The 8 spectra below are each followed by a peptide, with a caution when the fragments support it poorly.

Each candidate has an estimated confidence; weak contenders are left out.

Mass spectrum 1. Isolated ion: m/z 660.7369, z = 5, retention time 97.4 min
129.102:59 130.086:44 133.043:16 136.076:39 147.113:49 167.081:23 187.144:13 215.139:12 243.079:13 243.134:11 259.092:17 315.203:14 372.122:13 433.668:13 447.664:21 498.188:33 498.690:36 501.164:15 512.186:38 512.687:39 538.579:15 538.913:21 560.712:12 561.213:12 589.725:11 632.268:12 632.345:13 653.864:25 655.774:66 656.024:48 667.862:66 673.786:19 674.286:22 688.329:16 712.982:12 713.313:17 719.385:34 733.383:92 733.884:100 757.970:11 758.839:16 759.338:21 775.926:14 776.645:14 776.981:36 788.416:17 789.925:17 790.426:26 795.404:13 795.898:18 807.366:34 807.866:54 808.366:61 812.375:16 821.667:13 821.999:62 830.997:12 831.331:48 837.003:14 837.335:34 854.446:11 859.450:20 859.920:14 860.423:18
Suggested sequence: RFLLNRSTTSSAMIETIENC[Carbamidomethyl]LATEDKPAK via the M+3 peak (confidence 65%); RFLLNRSTTSSAMIETIEN[Deamidated]C[Carbamidomethyl]LATEDKPAK via the M+2 peak (confidence 25%)
The 1 Da shift has two readings: isotope or deamidation.
Identified fragments under the best match:
129.102 59 y1-H2O
130.086 44 y1-NH3
133.043 16 C(cam) immonium
136.076 39 n/a
147.113 49 y1
167.081 23 n/a
187.144 13 n/a
215.139 12 n/a
243.079 13 n/a
243.134 11 n/a
259.092 17 n/a
315.203 14 y3
372.122 13 n/a
433.668 13 n/a
447.664 21 n/a
498.188 33 n/a
498.690 36 n/a
501.164 15 n/a
512.186 38 n/a
512.687 39 n/a
538.579 15 n/a
538.913 21 n/a
560.712 12 n/a
561.213 12 n/a
589.725 11 n/a
632.268 12 n/a
632.345 13 b11(2+)
653.864 25 n/a
655.774 66 n/a
656.024 48 n/a
667.862 66 b12(2+)
673.786 19 n/a
674.286 22 n/a
688.329 16 y12(2+)
712.982 12 n/a
713.313 17 n/a
719.385 34 n/a
733.383 92 b13(2+)
733.884 100 b13(2+) iso1
757.970 11 n/a
758.839 16 n/a
759.338 21 n/a
775.926 14 n/a
776.645 14 n/a
776.981 36 n/a
788.416 17 y7
789.925 17 b14(2+)
790.426 26 b14(2+) iso1
795.404 13 n/a
795.898 18 n/a
807.366 34 n/a
807.866 54 n/a
808.366 61 n/a
812.375 16 n/a
821.667 13 n/a
821.999 62 n/a
830.997 12 n/a
831.331 48 n/a
837.003 14 n/a
837.335 34 n/a
854.446 11 b15(2+)
859.450 20 y8
859.920 14 y15(2+)
860.423 18 y15(2+) iso1

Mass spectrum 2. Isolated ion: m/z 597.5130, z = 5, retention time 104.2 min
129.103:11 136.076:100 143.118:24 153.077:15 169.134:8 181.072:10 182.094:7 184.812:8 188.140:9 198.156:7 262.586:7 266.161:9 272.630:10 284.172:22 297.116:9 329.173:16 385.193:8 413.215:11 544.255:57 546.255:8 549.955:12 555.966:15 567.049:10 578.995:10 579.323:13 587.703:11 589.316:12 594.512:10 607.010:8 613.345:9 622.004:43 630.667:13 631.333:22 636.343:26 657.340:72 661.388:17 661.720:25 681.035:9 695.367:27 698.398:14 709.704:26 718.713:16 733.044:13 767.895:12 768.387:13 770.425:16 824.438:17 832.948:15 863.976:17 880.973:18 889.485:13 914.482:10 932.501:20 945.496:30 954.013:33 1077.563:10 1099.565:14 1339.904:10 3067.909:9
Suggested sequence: [Carbamyl]-HQTNVTSRLRDSLILEYGSLLMEHK (confidence 40%)
Identified fragments:
129.103 11 y1-H2O
136.076 100 Y immonium
143.118 24 n/a
153.077 15 a1
169.134 8 n/a
181.072 10 b1
182.094 7 n/a
184.812 8 n/a
188.140 9 n/a
198.156 7 n/a
262.586 7 n/a
266.161 9 y2-H2O
272.630 10 y4(2+)
284.172 22 y2
297.116 9 n/a
329.173 16 y5(2+)
385.193 8 n/a
413.215 11 y3
544.255 57 y4
546.255 8 n/a
549.955 12 n/a
555.966 15 n/a
567.049 10 n/a
578.995 10 n/a
579.323 13 n/a
587.703 11 n/a
589.316 12 n/a
594.512 10 n/a
607.010 8 n/a
613.345 9 n/a
622.004 43 n/a
630.667 13 n/a
631.333 22 n/a
636.343 26 b16(3+)
657.340 72 y5
661.388 17 n/a
661.720 25 n/a
681.035 9 n/a
695.367 27 n/a
698.398 14 n/a
709.704 26 b18(3+)
718.713 16 n/a
733.044 13 n/a
767.895 12 b13-NH3(2+)
768.387 13 n/a
770.425 16 y6
824.438 17 b14-NH3(2+)
832.948 15 b14(2+)
863.976 17 n/a
880.973 18 b15-NH3(2+)
889.485 13 b15(2+)
914.482 10 y8
932.501 20 n/a
945.496 30 b16-NH3(2+)
954.013 33 b16(2+)
1077.563 10 n/a
1099.565 14 n/a
1339.904 10 n/a
3067.909 9 n/a

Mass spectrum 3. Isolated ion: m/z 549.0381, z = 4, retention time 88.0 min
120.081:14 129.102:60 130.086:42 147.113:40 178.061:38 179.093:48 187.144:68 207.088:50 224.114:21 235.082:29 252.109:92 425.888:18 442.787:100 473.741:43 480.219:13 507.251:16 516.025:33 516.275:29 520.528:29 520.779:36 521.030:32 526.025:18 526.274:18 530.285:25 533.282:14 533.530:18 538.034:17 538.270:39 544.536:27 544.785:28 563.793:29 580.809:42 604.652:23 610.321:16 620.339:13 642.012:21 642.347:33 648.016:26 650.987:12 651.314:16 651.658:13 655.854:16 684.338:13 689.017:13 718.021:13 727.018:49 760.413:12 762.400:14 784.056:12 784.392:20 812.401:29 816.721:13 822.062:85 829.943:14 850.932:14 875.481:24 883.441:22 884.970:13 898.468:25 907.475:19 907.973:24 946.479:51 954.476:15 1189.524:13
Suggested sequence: GH[Carbamidomethyl]LDMVRFLLAAGADREHK (confidence 50%); [Carbamidomethyl]-GHLDMVRFLLAAGADREHK (confidence 20%)
Same sequence; the site is what is uncertain.
Identified fragments under the best match:
120.081 14 F immonium
129.102 60 y1-H2O
130.086 42 y1-NH3
147.113 40 y1
178.061 38 n/a
179.093 48 n/a
187.144 68 n/a
207.088 50 n/a
224.114 21 a2
235.082 29 n/a
252.109 92 b2
425.888 18 n/a
442.787 100 n/a
473.741 43 n/a
480.219 13 b4
507.251 16 b8(2+)
516.025 33 n/a
516.275 29 n/a
520.528 29 n/a
520.779 36 n/a
521.030 32 n/a
526.025 18 n/a
526.274 18 n/a
530.285 25 n/a
533.282 14 n/a
533.530 18 n/a
538.034 17 n/a
538.270 39 n/a
544.536 27 precursor-H2O(4+)
544.785 28 precursor-NH3(4+)
563.793 29 b9(2+)
580.809 42 n/a
604.652 23 n/a
610.321 16 y16(3+)
620.339 13 b10(2+)
642.012 21 n/a
642.347 33 n/a
648.016 26 y17(3+)
650.987 12 n/a
651.314 16 n/a
651.658 13 n/a
655.854 16 b11(2+)
684.338 13 y5
689.017 13 n/a
718.021 13 n/a
727.018 49 n/a
760.413 12 n/a
762.400 14 n/a
784.056 12 n/a
784.392 20 n/a
812.401 29 y7
816.721 13 n/a
822.062 85 n/a
829.943 14 n/a
850.932 14 n/a
875.481 24 n/a
883.441 22 y8
884.970 13 n/a
898.468 25 n/a
907.475 19 n/a
907.973 24 n/a
946.479 51 b17-H2O(2+)
954.476 15 y9
1189.524 13 n/a

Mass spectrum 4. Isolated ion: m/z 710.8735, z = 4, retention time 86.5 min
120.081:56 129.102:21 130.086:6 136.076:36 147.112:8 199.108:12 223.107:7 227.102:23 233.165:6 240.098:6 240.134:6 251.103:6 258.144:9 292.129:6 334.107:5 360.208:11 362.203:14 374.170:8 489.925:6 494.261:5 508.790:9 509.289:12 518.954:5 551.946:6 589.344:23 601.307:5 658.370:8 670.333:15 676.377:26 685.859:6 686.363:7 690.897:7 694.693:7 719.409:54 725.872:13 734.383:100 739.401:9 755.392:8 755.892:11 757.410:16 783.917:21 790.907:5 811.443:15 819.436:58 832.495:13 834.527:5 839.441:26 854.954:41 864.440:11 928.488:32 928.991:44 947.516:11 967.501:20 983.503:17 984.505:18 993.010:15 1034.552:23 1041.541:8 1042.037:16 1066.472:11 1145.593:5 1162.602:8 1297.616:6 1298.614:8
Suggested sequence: FRSVVSYQQSDLPLFSQKAVEN[Deamidated]APK via the M+1 peak (confidence 45%); FRSVVSYQQSDLPLFSQKAVENAPK via the M+2 peak (confidence 25%); FRSVVSYQQSDLPLFSQ[Deamidated]KAVENAPK via the M+1 peak (confidence 15%)
The 1 Da shift has two readings: isotope or deamidation.
Identified fragments under the best match:
120.081 56 F immonium
129.102 21 y1-H2O
130.086 6 y1-NH3
136.076 36 Y immonium
147.112 8 y1
199.108 12 n/a
223.107 7 n/a
227.102 23 n/a
233.165 6 n/a
240.098 6 n/a
240.134 6 n/a
251.103 6 n/a
258.144 9 n/a
292.129 6 n/a
334.107 5 n/a
360.208 11 n/a
362.203 14 n/a
374.170 8 n/a
489.925 6 n/a
494.261 5 n/a
508.790 9 n/a
509.289 12 n/a
518.954 5 n/a
551.946 6 n/a
589.344 23 b5
601.307 5 n/a
658.370 8 b6-H2O
670.333 15 n/a
676.377 26 b6
685.859 6 n/a
686.363 7 n/a
690.897 7 n/a
694.693 7 n/a
719.409 54 n/a
725.872 13 n/a
734.383 100 n/a
739.401 9 n/a
755.392 8 n/a
755.892 11 n/a
757.410 16 n/a
783.917 21 n/a
790.907 5 n/a
811.443 15 a7
819.436 58 n/a
832.495 13 n/a
834.527 5 n/a
839.441 26 b7
854.954 41 n/a
864.440 11 y16-NH3(2+)
928.488 32 n/a
928.991 44 n/a
947.516 11 n/a
967.501 20 b8
983.503 17 n/a
984.505 18 n/a
993.010 15 n/a
1034.552 23 n/a
1041.541 8 n/a
1042.037 16 n/a
1066.472 11 n/a
1145.593 5 n/a
1162.602 8 n/a
1297.616 6 b11
1298.614 8 b11 iso1

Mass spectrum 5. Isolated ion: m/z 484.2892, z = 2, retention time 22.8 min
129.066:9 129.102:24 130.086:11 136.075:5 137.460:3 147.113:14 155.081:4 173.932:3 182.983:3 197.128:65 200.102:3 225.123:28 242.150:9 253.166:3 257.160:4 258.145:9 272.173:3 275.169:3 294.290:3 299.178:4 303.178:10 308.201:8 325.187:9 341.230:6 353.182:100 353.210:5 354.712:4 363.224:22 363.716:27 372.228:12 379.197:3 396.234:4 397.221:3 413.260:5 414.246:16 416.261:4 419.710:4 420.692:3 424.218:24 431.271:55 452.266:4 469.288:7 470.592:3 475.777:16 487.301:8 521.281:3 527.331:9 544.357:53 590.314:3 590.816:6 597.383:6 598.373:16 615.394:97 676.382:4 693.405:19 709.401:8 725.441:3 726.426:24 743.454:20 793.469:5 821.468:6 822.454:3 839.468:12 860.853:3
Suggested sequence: [Glu->pyro-Glu]-ELQAIRQK (confidence 75%)
Identified fragments:
129.066 9 n/a
129.102 24 y1-H2O
130.086 11 y1-NH3
136.075 5 n/a
137.460 3 n/a
147.113 14 y1
155.081 4 n/a
173.932 3 n/a
182.983 3 n/a
197.128 65 a2
200.102 3 internal QA
225.123 28 b2
242.150 9 internal LQ
253.166 3 n/a
257.160 4 y2-H2O
258.145 9 y2-NH3
272.173 3 n/a
275.169 3 y2
294.290 3 n/a
299.178 4 n/a
303.178 10 n/a
308.201 8 y5(2+)
325.187 9 a3
341.230 6 internal AIR
353.182 100 b3
353.210 5 n/a
354.712 4 n/a
363.224 22 n/a
363.716 27 y6-NH3(2+)
372.228 12 y6(2+)
379.197 3 n/a
396.234 4 n/a
397.221 3 n/a
413.260 5 y3-H2O
414.246 16 y3-NH3
416.261 4 n/a
419.710 4 n/a
420.692 3 n/a
424.218 24 b4
431.271 55 y3
452.266 4 n/a
469.288 7 internal QAIR
470.592 3 n/a
475.777 16 precursor-NH3(2+)
487.301 8 n/a
521.281 3 n/a
527.331 9 y4-NH3
544.357 53 y4
590.314 3 n/a
590.816 6 n/a
597.383 6 n/a
598.373 16 y5-NH3
615.394 97 y5
676.382 4 b6-NH3
693.405 19 b6
709.401 8 n/a
725.441 3 n/a
726.426 24 y6-NH3
743.454 20 y6
793.469 5 a7
821.468 6 b7
822.454 3 n/a
839.468 12 n/a
860.853 3 n/a

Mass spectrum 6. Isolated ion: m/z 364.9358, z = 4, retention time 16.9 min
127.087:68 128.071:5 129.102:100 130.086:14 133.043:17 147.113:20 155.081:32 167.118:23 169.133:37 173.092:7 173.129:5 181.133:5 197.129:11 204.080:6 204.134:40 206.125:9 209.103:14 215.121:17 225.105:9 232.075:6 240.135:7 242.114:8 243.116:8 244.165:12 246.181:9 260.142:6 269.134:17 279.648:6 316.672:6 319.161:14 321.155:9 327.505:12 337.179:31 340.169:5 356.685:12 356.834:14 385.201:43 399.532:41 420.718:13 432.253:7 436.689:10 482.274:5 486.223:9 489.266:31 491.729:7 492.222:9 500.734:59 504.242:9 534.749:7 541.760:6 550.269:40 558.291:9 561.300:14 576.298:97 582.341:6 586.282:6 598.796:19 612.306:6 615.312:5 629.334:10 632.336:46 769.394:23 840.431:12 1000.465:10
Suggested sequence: KMPVC[Carbamidomethyl]AHAEREK via the M+1 peak (confidence 99%)
Bonds covered: 9 of 11
Identified fragments:
127.087 68 n/a
128.071 5 n/a
129.102 100 y1-H2O
130.086 14 y1-NH3
133.043 17 C(cam) immonium
147.113 20 y1
155.081 32 n/a
167.118 23 n/a
169.133 37 n/a
173.092 7 n/a
173.129 5 n/a
181.133 5 n/a
197.129 11 n/a
204.080 6 n/a
204.134 40 n/a
206.125 9 n/a
209.103 14 n/a
215.121 17 n/a
225.105 9 n/a
232.075 6 n/a
240.135 7 n/a
242.114 8 n/a
243.116 8 b2-NH3
244.165 12 n/a
246.181 9 n/a
260.142 6 b2
269.134 17 n/a
279.648 6 n/a
316.672 6 y5(2+)
319.161 14 n/a
321.155 9 n/a
327.505 12 n/a
337.179 31 n/a
340.169 5 b3-NH3
356.685 12 n/a
356.834 14 n/a
385.201 43 y6(2+)
399.532 41 y10(3+)
420.718 13 y7(2+)
432.253 7 y3
436.689 10 n/a
482.274 5 n/a
486.223 9 n/a
489.266 31 n/a
491.729 7 y8-H2O(2+)
492.222 9 y8-NH3(2+)
500.734 59 y8(2+)
504.242 9 n/a
534.749 7 n/a
541.760 6 y9-NH3(2+)
550.269 40 y9(2+)
558.291 9 n/a
561.300 14 y4
576.298 97 n/a
582.341 6 n/a
586.282 6 n/a
598.796 19 y10(2+)
612.306 6 n/a
615.312 5 y5-NH3
629.334 10 n/a
632.336 46 y5
769.394 23 y6
840.431 12 y7
1000.465 10 y8

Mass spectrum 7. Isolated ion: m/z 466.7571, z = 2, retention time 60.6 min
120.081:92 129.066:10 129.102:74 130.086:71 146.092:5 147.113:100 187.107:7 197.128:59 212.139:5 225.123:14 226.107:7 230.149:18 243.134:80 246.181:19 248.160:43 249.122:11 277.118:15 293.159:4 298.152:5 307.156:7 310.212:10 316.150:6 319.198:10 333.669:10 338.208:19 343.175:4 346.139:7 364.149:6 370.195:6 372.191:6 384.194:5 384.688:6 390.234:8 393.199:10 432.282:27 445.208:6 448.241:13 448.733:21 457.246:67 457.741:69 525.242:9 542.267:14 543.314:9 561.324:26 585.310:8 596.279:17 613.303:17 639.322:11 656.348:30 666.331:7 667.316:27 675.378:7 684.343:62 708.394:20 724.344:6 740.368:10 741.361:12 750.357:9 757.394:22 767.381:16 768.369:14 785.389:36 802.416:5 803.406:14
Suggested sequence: E[Dehydrated]IFESVVK (confidence 85%)
Bonds covered: 5 of 7
Identified fragments:
120.081 92 F immonium
129.066 10 n/a
129.102 74 y1-H2O
130.086 71 y1-NH3
146.092 5 n/a
147.113 100 y1
187.107 7 n/a
197.128 59 a2
212.139 5 n/a
225.123 14 b2
226.107 7 n/a
230.149 18 n/a
243.134 80 n/a
246.181 19 y2
248.160 43 n/a
249.122 11 n/a
277.118 15 n/a
293.159 4 n/a
298.152 5 n/a
307.156 7 n/a
310.212 10 n/a
316.150 6 internal ESV
319.198 10 n/a
333.669 10 n/a
338.208 19 n/a
343.175 4 n/a
346.139 7 internal FES-H2O
364.149 6 internal FES
370.195 6 n/a
372.191 6 b3
384.194 5 n/a
384.688 6 n/a
390.234 8 n/a
393.199 10 n/a
432.282 27 y4
445.208 6 n/a
448.241 13 n/a
448.733 21 n/a
457.246 67 n/a
457.741 69 n/a
525.242 9 n/a
542.267 14 n/a
543.314 9 y5-H2O
561.324 26 y5
585.310 8 n/a
596.279 17 n/a
613.303 17 n/a
639.322 11 n/a
656.348 30 n/a
666.331 7 n/a
667.316 27 n/a
675.378 7 n/a
684.343 62 n/a
708.394 20 y6
724.344 6 n/a
740.368 10 n/a
741.361 12 n/a
750.357 9 n/a
757.394 22 n/a
767.381 16 n/a
768.369 14 n/a
785.389 36 n/a
802.416 5 n/a
803.406 14 n/a

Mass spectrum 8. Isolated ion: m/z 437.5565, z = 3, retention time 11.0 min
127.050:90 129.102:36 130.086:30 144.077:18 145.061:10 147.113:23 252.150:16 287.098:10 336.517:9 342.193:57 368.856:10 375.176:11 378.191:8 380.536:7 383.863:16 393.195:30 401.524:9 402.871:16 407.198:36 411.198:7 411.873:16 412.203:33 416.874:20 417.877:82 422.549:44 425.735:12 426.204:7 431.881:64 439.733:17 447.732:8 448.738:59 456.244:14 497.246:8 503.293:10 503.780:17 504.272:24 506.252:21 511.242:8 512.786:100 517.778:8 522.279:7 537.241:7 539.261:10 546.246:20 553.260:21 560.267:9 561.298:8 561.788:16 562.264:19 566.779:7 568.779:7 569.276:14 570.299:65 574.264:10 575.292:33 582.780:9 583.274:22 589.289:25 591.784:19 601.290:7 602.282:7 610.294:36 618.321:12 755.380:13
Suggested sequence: [Carbamidomethyl]-NDIRHDRAEK (confidence 85%)
Bonds covered: 7 of 9
Identified fragments:
127.050 90 n/a
129.102 36 y1-H2O
130.086 30 y1-NH3
144.077 18 a1
145.061 10 n/a
147.113 23 y1
252.150 16 y4(2+)
287.098 10 b2
336.517 9 n/a
342.193 57 y8(3+)
368.856 10 n/a
375.176 11 n/a
378.191 8 y6(2+)
380.536 7 y9(3+)
383.863 16 n/a
393.195 30 n/a
401.524 9 n/a
402.871 16 n/a
407.198 36 n/a
411.198 7 n/a
411.873 16 n/a
412.203 33 n/a
416.874 20 n/a
417.877 82 n/a
422.549 44 n/a
425.735 12 n/a
426.204 7 n/a
431.881 64 precursor-NH3(3+)
439.733 17 n/a
447.732 8 y7-NH3(2+)
448.738 59 n/a
456.244 14 y7(2+)
497.246 8 n/a
503.293 10 y4
503.780 17 y8-H2O(2+)
504.272 24 y8-NH3(2+)
506.252 21 n/a
511.242 8 n/a
512.786 100 y8(2+)
517.778 8 n/a
522.279 7 internal DIRH
537.241 7 n/a
539.261 10 b4-NH3
546.246 20 n/a
553.260 21 n/a
560.267 9 n/a
561.298 8 y9-H2O(2+)
561.788 16 y9-NH3(2+)
562.264 19 n/a
566.779 7 n/a
568.779 7 n/a
569.276 14 n/a
570.299 65 y9(2+)
574.264 10 b9-NH3(2+)
575.292 33 n/a
582.780 9 b9(2+)
583.274 22 n/a
589.289 25 n/a
591.784 19 n/a
601.290 7 y5-NH3
602.282 7 n/a
610.294 36 n/a
618.321 12 y5
755.380 13 y6

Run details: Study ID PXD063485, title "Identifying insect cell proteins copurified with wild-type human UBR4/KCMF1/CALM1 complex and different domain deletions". Species: Trichoplusia ni. Human UBR4/KCMF1/CALM1 E4 ubiquitin ligase complexes (wild type and deletions of the KCMF1 ZZ-DZB domain, the UBR4 BS2 domain or the UBR4 UBL domain) were purified from insect cells. LC-MS identified insect proteins that copurify with the complexes, looking for proteins lost on domain deletion. Digests with three proteases were used to map the native N-termini of the copurified proteins. Each run is a combined search result covering several complex variants. Experimental condition: strain: High Five cells; material: purified recombinant human UBR4/KCMF1/CALM1 complex with copurified insect proteins; extract: HisTrap affinity and size-exclusion purification. The digesting enzyme was trypsin. Setup: Orbitrap Exploris 480, HCD.